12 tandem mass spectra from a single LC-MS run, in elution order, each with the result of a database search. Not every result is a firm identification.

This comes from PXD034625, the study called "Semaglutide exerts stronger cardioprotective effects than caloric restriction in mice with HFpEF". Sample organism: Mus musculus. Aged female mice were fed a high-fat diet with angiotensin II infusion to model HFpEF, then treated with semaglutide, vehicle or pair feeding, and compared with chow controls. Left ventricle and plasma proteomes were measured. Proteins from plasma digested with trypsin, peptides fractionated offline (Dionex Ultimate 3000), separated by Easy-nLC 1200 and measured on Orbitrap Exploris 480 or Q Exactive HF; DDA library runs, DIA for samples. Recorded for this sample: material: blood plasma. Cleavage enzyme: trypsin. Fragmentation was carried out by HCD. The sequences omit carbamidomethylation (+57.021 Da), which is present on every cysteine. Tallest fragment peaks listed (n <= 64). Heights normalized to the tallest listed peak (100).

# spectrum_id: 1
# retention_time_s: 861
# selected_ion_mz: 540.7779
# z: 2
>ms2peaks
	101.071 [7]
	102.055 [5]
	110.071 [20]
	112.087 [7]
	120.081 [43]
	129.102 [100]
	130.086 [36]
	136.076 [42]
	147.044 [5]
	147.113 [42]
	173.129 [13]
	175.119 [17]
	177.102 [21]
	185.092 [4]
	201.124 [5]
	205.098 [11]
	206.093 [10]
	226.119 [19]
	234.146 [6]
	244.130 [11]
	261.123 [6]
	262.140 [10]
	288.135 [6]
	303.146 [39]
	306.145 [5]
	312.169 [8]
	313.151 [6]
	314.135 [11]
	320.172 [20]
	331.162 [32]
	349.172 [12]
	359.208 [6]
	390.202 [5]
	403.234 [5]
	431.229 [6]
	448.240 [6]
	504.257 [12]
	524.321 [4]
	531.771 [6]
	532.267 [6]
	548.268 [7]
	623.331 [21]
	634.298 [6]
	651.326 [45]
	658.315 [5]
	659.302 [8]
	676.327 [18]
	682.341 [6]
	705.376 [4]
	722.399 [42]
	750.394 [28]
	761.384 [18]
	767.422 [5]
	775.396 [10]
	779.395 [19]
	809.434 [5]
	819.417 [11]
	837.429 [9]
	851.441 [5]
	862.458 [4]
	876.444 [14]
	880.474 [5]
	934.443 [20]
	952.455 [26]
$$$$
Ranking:
1) YRPSFVSD(-h2o)K [0.85]
2) YRPSFVS(-h2o)DK [0.05]
Same sequence; the site is what is uncertain.
Monoisotopic mass: 1079.5400 Da | Mass error: +1.2 ppm | Precursor neutral mass: 1079.541 Da
Fragment assignments, assuming the first: y1-H2O at 129.10 | b5 at 651.33 | immonium F at 120.08 | immonium Y at 136.08 | a6 at 722.40 | y1 at 147.11 | b2-NH3 at 303.15 | y1-NH3 at 130.09 | y3 at 331.16 | b6 at 750.39 | a5 at 623.33 | b8 at 934.44 | b2 at 320.17 | y2-H2O at 226.12 | y7 at 761.38 | b4 at 504.26 | y2 at 244.13 | b7-H2O at 819.42 | y3-NH3 at 314.14 | b7 at 837.43 | immonium R-NH3 at 112.09 | y3-H2O at 313.15 | precursor-H2O++ at 531.77 | b5-NH3 at 634.30 | PSFV internal at 431.23 | precursor-NH3++ at 532.27 | a7 at 809.43 | PS internal at 185.09

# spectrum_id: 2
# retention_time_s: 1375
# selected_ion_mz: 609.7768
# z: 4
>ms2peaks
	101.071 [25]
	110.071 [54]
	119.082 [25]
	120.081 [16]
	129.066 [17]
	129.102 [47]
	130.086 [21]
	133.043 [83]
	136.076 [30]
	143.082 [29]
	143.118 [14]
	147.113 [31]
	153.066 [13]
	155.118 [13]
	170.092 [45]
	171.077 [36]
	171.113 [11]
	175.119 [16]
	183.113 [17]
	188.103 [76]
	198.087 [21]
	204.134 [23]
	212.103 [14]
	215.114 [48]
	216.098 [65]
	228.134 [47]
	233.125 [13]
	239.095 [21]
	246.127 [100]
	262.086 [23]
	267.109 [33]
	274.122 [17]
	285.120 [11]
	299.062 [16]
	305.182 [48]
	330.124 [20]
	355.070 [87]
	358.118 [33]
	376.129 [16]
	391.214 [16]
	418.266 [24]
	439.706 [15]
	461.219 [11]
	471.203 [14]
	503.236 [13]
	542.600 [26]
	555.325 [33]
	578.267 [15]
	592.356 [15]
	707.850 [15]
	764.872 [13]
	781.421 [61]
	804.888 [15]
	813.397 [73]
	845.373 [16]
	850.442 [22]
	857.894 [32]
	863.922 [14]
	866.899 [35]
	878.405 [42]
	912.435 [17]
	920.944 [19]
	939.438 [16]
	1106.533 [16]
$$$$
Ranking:
1) GGTCINTPNGP(ox)HCLCPEHLTGK [0.15]
2) GGTCINTP(ox)NGPHCLCPEHLTGK [0.15]
3) GGTCINTPNGPH(ox)CLCPEHLTGK [0.10]
4) another sequence or form [0.60]
Same sequence; the site is what is uncertain.
Precursor neutral mass: 2435.078 Da
Fragment assignments, assuming the first: immonium C(cam) at 133.04 | a3 at 188.10 | b3 at 216.10 | y7 at 781.42 | immonium H at 110.07 | y3 at 305.18 | y1-H2O at 129.10 | y15++ at 866.90 | y5 at 555.33 | b4-H2O at 358.12 | y15-H2O++ at 857.89 | y1 at 147.11 | y4 at 418.27 | y2 at 204.13 | b3-H2O at 198.09 | y1-NH3 at 130.09 | b4 at 376.13 | y7++ at 391.21 | y15+++ at 578.27 | b5-H2O at 471.20 | NGP(ox) internal at 285.12

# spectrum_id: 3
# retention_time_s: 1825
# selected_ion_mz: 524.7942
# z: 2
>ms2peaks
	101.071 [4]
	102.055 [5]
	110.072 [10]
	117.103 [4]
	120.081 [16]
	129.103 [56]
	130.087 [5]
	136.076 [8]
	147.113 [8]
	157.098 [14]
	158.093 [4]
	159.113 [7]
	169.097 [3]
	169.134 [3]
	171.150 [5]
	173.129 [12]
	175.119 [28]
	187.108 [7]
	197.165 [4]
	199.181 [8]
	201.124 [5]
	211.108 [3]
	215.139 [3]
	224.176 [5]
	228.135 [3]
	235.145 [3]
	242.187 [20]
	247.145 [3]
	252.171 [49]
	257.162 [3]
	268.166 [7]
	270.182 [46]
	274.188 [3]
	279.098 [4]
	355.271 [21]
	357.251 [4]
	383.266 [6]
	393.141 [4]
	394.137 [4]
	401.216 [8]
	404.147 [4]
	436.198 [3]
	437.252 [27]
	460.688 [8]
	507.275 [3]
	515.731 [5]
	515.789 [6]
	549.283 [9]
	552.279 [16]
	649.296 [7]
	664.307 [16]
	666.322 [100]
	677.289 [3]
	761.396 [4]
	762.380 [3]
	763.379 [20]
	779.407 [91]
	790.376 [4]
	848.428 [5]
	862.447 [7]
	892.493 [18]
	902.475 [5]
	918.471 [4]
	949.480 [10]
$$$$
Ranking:
1) K(fo)LINDYVR [0.80]
2) (fo)-KLINDYVR [0.10]
Same sequence; the site is what is uncertain.
Precursor neutral mass: 1047.574 Da
Fragment assignments, assuming the first: y5 at 666.32 | y6 at 779.41 | a1 at 129.10 | b2-H2O at 252.17 | b2 at 270.18 | y1 at 175.12 | y3 at 437.25 | a3 at 355.27 | a2 at 242.19 | y7 at 892.49 | y4 at 552.28 | immonium Y at 136.08 | y5-NH3 at 649.30 | precursor-H2O++ at 515.79 | b3 at 383.27 | NDY internal at 393.14 | y6-H2O at 761.40 | y1-NH3 at 158.09 | DY internal at 279.10 | y6-NH3 at 762.38 | y2-NH3 at 257.16 | IN internal at 228.14 | y2 at 274.19

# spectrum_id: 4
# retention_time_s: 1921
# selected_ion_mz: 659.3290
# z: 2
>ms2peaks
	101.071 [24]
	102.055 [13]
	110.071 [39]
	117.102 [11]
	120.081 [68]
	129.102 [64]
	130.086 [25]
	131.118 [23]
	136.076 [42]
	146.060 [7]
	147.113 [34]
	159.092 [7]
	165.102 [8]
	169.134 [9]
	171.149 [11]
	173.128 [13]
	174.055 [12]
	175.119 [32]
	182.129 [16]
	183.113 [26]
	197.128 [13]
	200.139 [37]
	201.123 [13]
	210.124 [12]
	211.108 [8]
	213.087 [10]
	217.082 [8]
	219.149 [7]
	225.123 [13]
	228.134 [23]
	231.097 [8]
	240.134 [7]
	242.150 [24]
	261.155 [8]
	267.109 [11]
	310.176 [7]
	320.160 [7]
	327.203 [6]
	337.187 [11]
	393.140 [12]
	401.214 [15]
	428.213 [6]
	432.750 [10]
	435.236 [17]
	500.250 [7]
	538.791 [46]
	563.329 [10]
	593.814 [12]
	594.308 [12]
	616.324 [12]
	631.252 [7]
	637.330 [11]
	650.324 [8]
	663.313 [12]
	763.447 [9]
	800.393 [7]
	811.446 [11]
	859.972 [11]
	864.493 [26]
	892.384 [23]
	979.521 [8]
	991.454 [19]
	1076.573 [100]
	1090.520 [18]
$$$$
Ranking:
1) QVVVNDYYW(kyn)K [0.90]
Monoisotopic mass: 1316.6401 Da | Mass error: +2.5 ppm | Precursor neutral mass: 1316.643 Da
Fragment assignments: y1-H2O at 129.10 | immonium Y at 136.08 | a2 at 200.14 | y1 at 147.11 | y1-NH3 at 130.09 | a1 at 101.07 | y6 at 892.38 | b2 at 228.13 | y7 at 991.45 | y8 at 1090.52 | b2-H2O at 210.12 | y4 at 663.31 | NDY internal at 393.14 | y2 at 337.19 | b6-H2O at 637.33 | precursor-H2O++ at 650.32 | b2-NH3 at 211.11 | y3 at 500.25 | immonium W at 159.09 | b7-H2O at 800.39 | b3-NH3 at 310.18 | y2-NH3 at 320.16 | b3 at 327.20 | VVND internal at 428.21

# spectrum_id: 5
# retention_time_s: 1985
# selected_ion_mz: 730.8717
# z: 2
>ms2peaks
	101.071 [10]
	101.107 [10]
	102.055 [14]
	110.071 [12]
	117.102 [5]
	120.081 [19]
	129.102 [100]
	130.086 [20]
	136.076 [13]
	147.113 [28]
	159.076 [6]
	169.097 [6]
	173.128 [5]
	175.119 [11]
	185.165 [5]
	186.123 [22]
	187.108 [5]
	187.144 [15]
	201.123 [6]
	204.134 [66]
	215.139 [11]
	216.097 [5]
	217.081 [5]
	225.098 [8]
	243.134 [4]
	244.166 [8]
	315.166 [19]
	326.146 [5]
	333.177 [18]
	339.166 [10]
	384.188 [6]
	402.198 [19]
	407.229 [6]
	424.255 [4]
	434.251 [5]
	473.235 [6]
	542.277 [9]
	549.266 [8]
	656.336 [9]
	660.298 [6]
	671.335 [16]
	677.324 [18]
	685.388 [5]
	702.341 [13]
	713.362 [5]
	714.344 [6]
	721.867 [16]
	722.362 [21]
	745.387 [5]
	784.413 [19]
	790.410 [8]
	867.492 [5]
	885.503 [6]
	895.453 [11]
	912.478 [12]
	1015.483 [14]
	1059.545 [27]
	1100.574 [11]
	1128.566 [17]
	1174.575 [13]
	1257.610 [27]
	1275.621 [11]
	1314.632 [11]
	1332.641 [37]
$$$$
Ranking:
1) KGTDFQLN(-nh3)QLEGK [0.50]
2) KGTDFQLNQ(-nh3)LEGK [0.25]
3) another sequence or form [0.25]
Same sequence; the site is what is uncertain.
Precursor neutral mass: 1459.729 Da
Fragment assignments, assuming the first: y1-H2O at 129.10 | y2 at 204.13 | y12 at 1332.64 | y1 at 147.11 | y9 at 1059.55 | b11 at 1257.61 | b2 at 186.12 | precursor-NH3++ at 722.36 | y1-NH3 at 130.09 | y3-H2O at 315.17 | b4 at 402.20 | y7 at 784.41 | immonium F at 120.08 | b6 at 677.32 | y3 at 333.18 | b10 at 1128.57 | precursor-H2O++ at 721.87 | y6 at 671.34 | immonium E at 102.06 | b9 at 1015.48 | y10 at 1174.58 | y8 at 912.48 | a10 at 1100.57 | b12 at 1314.63 | y8-NH3 at 895.45 | LE-CO internal at 215.14 | y11 at 1275.62 | b6++ at 339.17 | immonium Q at 101.07 | a1 at 101.11 | b7 at 790.41 | b5 at 549.27 | b2-NH3 at 169.10 | GT internal at 159.08 | b4-H2O at 384.19 | b6-NH3 at 660.30 | TD internal at 217.08 | y2-NH3 at 187.11 | LE internal at 243.13

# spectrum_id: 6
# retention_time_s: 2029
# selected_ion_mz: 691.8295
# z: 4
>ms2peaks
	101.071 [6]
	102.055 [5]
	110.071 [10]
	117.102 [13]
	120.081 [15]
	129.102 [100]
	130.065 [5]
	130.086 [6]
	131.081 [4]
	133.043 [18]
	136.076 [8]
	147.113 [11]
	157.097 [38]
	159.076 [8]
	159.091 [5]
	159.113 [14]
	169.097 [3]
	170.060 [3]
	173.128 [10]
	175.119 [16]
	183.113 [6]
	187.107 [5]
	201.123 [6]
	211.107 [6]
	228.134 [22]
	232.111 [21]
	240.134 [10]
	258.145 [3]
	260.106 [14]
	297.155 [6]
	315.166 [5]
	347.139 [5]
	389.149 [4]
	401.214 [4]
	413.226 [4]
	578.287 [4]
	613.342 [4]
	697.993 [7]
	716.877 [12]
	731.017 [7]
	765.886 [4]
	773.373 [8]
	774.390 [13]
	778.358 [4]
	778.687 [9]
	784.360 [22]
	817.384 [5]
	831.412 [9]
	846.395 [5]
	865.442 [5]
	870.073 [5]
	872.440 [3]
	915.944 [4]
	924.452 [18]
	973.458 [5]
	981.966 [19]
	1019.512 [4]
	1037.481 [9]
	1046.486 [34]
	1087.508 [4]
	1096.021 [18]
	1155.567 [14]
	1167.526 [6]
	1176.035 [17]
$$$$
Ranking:
1) GVASVCVEDWNN(deam)RKEFVCTVTHR [0.95]
Monoisotopic mass: 2763.2857 Da | Mass error: +1.1 ppm | Precursor neutral mass: 2763.289 Da
Fragment assignments: a2 at 129.10 | b2 at 157.10 | y16++ at 1046.49 | y18+++ at 784.36 | b3 at 228.13 | VC-CO internal at 232.11 | y15++ at 981.97 | immonium C(cam) at 133.04 | y14++ at 924.45 | y17++ at 1096.02 | y18++ at 1176.04 | y1 at 175.12 | immonium F at 120.08 | SV-CO internal at 159.11 | VC internal at 260.11 | y12++ at 774.39 | y11++ at 716.88 | immonium H at 110.07 | KE-H2O internal at 240.13 | TV-CO internal at 173.13 | y13++ at 831.41 | y16-H2O++ at 1037.48 | AS internal at 159.08 | y6 at 773.37 | y17+++ at 731.02 | y16+++ at 697.99 | b4-H2O at 297.16 | TV internal at 201.12 | TV-H2O internal at 183.11 | b20-H2O++ at 1167.53 | y20+++ at 846.40 | immonium W at 159.09 | SVC internal at 347.14 | y21+++ at 870.07 | b4 at 315.17 | y19+++ at 817.38 | y15-NH3++ at 973.46 | immonium E at 102.06 | SV internal at 187.11 | y5 at 613.34 | CVE internal at 389.15 | y14-NH3++ at 915.94 | y8 at 1019.51 | y3 at 413.23 | AS-CO internal at 131.08 | y17-NH3++ at 1087.51 | y7 at 872.44 | KE internal at 258.15 | SV-H2O internal at 169.10

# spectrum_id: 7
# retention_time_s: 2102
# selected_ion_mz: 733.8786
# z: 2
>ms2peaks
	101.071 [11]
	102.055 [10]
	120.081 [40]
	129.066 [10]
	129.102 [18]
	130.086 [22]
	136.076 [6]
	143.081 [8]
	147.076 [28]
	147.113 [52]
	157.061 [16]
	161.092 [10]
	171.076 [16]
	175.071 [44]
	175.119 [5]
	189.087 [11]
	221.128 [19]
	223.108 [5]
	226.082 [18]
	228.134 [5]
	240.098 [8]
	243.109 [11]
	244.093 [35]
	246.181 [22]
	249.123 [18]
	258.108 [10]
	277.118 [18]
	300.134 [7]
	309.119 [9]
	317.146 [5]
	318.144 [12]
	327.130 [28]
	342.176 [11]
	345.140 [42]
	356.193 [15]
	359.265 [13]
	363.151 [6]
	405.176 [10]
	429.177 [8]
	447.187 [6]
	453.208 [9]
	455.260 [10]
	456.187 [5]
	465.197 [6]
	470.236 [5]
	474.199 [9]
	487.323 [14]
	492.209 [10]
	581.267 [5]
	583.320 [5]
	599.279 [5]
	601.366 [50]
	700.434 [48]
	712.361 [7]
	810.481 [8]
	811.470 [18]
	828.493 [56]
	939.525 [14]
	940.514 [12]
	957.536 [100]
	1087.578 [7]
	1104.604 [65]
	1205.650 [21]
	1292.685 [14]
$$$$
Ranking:
1) SSSTFEQVNQLVK [0.99]
Monoisotopic mass: 1465.7413 Da | Mass error: +0.9 ppm | Precursor neutral mass: 1465.743 Da | Termini: one end was not made by the enzyme
Fragment assignments: y8 at 957.54 | y9 at 1104.60 | y7 at 828.49 | y1 at 147.11 | y5 at 601.37 | y6 at 700.43 | b2 at 175.07 | b4-H2O at 345.14 | immonium F at 120.08 | b3-H2O at 244.09 | a2 at 147.08 | y2 at 246.18 | y1-NH3 at 130.09 | y10 at 1205.65 | TF-CO internal at 221.13 | y1-H2O at 129.10 | FE internal at 277.12 | TF internal at 249.12 | y7-NH3 at 811.47 | ST-H2O internal at 171.08 | b2-H2O at 157.06 | NQL internal at 356.19 | y4 at 487.32 | y11 at 1292.69 | y8-H2O at 939.53 | y3 at 359.27 | y8-NH3 at 940.51 | ST internal at 189.09 | immonium Q at 101.07 | QVN internal at 342.18 | NQ internal at 243.11 | FEQ internal at 405.18 | immonium E at 102.06 | b5-H2O at 492.21 | VNQL internal at 455.26 | ST-CO internal at 161.09 | EQ internal at 258.11 | EQ-H2O internal at 240.10 | y9-NH3 at 1087.58 | STFE internal at 465.20 | b4 at 363.15 | QV internal at 228.13 | QVNQ internal at 470.24

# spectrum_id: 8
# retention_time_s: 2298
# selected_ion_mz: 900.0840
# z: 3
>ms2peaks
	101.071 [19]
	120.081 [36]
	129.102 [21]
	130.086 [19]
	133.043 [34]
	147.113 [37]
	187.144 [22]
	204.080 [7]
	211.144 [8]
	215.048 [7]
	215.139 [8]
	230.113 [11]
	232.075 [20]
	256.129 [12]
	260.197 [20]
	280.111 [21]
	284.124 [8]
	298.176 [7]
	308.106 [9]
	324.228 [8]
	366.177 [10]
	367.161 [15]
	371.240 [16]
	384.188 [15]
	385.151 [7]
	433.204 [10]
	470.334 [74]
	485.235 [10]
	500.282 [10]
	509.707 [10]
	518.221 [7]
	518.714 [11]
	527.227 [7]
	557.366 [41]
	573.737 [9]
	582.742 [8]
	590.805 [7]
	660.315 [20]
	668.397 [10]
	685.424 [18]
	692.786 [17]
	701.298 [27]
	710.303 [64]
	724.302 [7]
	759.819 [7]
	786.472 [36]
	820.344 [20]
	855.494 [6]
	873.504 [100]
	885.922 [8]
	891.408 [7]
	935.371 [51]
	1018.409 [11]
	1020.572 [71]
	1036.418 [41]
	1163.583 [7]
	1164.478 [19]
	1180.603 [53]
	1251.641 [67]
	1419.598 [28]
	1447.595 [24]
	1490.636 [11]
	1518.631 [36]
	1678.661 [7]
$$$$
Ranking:
1) TLRECCDTQD(-h2o)SVACFSTQSPLLK [0.60]
2) TLRECCDTQDS(-h2o)VACFSTQSPLLK [0.30]
Same sequence; the site is what is uncertain.
Precursor neutral mass: 2697.230 Da
Fragment assignments, assuming the first: y8 at 873.50 | y4 at 470.33 | y9 at 1020.57 | y11 at 1251.64 | y10 at 1180.60 | b7 at 935.37 | y5 at 557.37 | b8 at 1036.42 | y1 at 147.11 | b13 at 1518.63 | y7 at 786.47 | immonium F at 120.08 | immonium C(cam) at 133.04 | a12 at 1419.60 | b12 at 1447.60 | y3++ at 187.14 | y1-H2O at 129.10 | CF-CO internal at 280.11 | b6 at 820.34 | y2 at 260.20 | AC internal at 232.08 | b5 at 660.32 | y1-NH3 at 130.09 | immonium Q at 101.07 | b9 at 1164.48 | y6 at 685.42 | b3 at 371.24 | TQ internal at 230.11 | a13 at 1490.64 | b8-H2O at 1018.41 | b8++ at 518.71 | b8-H2O++ at 509.71 | y6-NH3 at 668.40 | b4 at 500.28 | CF internal at 308.11 | b9-H2O++ at 573.74 | b2 at 215.14 | b9++ at 582.74 | PLL internal at 324.23 | D(-h2o)SV internal at 284.12 | PL internal at 211.14 | b13++ at 759.82 | AC-CO internal at 204.08 | SPL internal at 298.18 | b12++ at 724.30 | y10++ at 590.81 | y10-NH3 at 1163.58 | b14 at 1678.66 | y8-H2O at 855.49

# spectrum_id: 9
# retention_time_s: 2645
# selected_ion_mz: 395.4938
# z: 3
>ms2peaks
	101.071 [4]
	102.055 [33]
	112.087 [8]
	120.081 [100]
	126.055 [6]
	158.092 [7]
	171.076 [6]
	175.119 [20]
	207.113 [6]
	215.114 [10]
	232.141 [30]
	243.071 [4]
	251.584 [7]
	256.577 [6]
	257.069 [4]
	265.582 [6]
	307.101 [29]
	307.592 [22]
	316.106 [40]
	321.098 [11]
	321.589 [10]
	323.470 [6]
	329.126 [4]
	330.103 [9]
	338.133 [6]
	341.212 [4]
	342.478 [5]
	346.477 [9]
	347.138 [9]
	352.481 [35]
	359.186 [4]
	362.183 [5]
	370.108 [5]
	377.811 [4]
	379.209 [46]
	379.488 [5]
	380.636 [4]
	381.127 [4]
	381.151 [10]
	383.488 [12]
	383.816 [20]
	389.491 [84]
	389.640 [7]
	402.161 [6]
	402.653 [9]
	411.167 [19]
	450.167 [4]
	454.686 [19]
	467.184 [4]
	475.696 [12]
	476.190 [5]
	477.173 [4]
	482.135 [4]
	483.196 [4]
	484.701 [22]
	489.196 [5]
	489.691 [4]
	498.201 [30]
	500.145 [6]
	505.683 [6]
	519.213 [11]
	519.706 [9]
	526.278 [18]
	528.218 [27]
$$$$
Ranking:
1) ESFQEFFGR + a calcium ion in place of two protons (+37.947 Da) (site open) [0.90]
Precursor neutral mass: 1183.460 Da
Fragment assignments: immonium F at 120.08 | precursor-H2O+++ at 389.49 | y3 at 379.21 | y8+++ at 352.48 | a1 at 102.06 | y2 at 232.14 | y8++ at 528.22 | y7++ at 484.70 | y1 at 175.12 | y6++ at 411.17 | y4 at 526.28 | y7-H2O++ at 475.70 | y8-H2O++ at 519.21 | y2-NH3 at 215.11 | y5++ at 347.14 | y8-NH3++ at 519.71 | y6-NH3++ at 402.65 | immonium R-NH3 at 112.09 | y1-NH3 at 158.09 | y7+++ at 323.47 | y6-H2O++ at 402.16 | y5-H2O++ at 338.13 | y7-NH3++ at 476.19 | y3-NH3 at 362.18 | immonium Q at 101.07

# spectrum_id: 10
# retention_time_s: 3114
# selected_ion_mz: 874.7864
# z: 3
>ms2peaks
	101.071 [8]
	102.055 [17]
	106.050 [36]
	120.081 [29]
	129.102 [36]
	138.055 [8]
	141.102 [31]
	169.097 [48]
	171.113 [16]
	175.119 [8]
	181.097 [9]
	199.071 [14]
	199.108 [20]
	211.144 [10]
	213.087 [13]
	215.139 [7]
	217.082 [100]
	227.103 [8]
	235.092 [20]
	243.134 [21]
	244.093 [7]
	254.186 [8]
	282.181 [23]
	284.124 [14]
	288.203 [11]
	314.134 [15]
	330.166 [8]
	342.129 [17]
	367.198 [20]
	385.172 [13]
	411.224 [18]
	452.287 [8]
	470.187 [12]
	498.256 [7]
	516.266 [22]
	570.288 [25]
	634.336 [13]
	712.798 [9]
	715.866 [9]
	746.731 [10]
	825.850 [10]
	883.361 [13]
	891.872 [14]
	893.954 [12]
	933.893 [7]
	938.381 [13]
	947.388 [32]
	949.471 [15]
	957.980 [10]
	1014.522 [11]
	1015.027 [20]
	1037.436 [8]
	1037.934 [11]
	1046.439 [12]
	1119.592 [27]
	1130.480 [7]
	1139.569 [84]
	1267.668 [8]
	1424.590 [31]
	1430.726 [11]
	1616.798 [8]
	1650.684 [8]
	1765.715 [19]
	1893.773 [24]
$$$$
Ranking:
1) APDTPLLQGIADYKPQD(-h2o)GETIELR [0.40]
2) APDTPLLQGIADYKPQDGET(-h2o)IELR [0.20]
3) APDTPLLQGIADYKPQDGETIE(-h2o)LR [0.15]
4) APDTPLLQGIADYKPQDGE(-h2o)TIELR [0.15]
5) another sequence or form [0.10]
Same sequence; the site is what is uncertain.
Precursor neutral mass: 2621.337 Da
Fragment assignments, assuming the first: y10 at 1139.57 | b2 at 169.10 | a2 at 141.10 | y20++ at 1119.59 | y10++ at 570.29 | y18++ 13C at 1015.03 | immonium E at 102.06 | y17-NH3++ at 949.47 | PDT internal at 314.13 | b3 at 284.12 | b4 at 385.17 | y11++ at 634.34 | y16++ at 893.95 | y18++ at 1014.52 | y2 at 288.20 | y12 at 1430.73 | y17++ at 957.98 | y12++ at 715.87 | y1 at 175.12 | immonium Q at 101.07 | y11 at 1267.67 | PLLQ internal at 452.29 | y14 at 1616.80

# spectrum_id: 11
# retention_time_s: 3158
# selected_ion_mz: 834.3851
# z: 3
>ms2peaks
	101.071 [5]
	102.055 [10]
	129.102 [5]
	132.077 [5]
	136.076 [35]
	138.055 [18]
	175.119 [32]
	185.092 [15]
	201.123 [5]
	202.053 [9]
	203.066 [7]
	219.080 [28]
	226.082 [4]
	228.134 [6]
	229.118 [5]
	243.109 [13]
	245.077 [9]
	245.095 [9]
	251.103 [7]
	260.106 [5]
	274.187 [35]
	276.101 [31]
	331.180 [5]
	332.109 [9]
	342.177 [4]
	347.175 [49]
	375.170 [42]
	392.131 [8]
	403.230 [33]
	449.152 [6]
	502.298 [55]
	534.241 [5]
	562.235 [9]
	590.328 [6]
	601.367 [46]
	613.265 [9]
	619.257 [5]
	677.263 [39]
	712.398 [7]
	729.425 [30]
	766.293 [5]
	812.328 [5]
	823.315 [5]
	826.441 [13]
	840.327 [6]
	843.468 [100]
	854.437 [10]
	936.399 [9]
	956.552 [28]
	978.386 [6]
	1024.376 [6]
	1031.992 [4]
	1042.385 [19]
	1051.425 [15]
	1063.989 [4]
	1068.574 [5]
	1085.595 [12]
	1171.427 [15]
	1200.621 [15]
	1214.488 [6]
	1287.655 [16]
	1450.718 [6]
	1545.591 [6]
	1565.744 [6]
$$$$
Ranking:
1) AM(ox)GVPM(diox)MGLDYSDEINQVVEVR [0.90]
Monoisotopic mass: 2500.1284 Da | Mass error: +2.0 ppm | Precursor neutral mass: 2500.133 Da
Fragment assignments: y7 at 843.47 | y4 at 502.30 | a4 at 347.18 | y5 at 601.37 | b4 at 375.17 | PM(diox)MGLD internal at 677.26 | y2 at 274.19 | immonium Y at 136.08 | y3 at 403.23 | y1 at 175.12 | b3 at 276.10 | y6 at 729.43 | b2 at 219.08 | y8 at 956.55 | y11 at 1287.66 | y10 at 1200.62 | b10 at 1051.43 | y7-NH3 at 826.44 | NQ internal at 243.11 | y9 at 1085.60 | immonium E at 102.06 | DE internal at 245.08 | SDE internal at 332.11 | PM(diox)MGL internal at 562.24 | b9 at 936.40 | PM(diox)M internal at 392.13 | SD internal at 203.07 | y6-NH3 at 712.40 | YS internal at 251.10 | b14 at 1545.59 | y12 at 1450.72 | y13 at 1565.74 | b11 at 1214.49 | IN internal at 228.13 | PM(diox)MG internal at 449.15 | LD internal at 229.12 | b7 at 766.29 | y9-NH3 at 1068.57 | immonium Q at 101.07 | b8 at 823.32 | LD-CO internal at 201.12 | NQV internal at 342.18 | y18++ at 1063.99

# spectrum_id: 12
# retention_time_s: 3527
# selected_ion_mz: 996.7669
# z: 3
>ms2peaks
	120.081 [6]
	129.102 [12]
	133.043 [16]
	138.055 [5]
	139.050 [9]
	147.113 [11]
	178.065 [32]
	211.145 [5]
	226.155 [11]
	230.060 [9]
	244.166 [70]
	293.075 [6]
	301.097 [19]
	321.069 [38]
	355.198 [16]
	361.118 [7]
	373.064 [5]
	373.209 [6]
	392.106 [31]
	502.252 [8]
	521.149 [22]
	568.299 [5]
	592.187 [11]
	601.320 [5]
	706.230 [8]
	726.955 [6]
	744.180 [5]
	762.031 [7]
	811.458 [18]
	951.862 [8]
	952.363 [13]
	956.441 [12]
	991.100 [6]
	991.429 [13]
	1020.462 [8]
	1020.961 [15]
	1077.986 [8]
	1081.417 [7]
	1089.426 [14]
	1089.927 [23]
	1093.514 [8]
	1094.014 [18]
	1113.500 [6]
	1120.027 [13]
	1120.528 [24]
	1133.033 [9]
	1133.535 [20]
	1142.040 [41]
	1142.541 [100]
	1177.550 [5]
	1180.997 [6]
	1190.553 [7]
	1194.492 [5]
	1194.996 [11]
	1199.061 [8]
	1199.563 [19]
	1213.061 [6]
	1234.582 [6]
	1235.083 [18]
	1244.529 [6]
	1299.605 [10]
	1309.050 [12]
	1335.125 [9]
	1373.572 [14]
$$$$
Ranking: none found
Precursor neutral mass: 2987.279 Da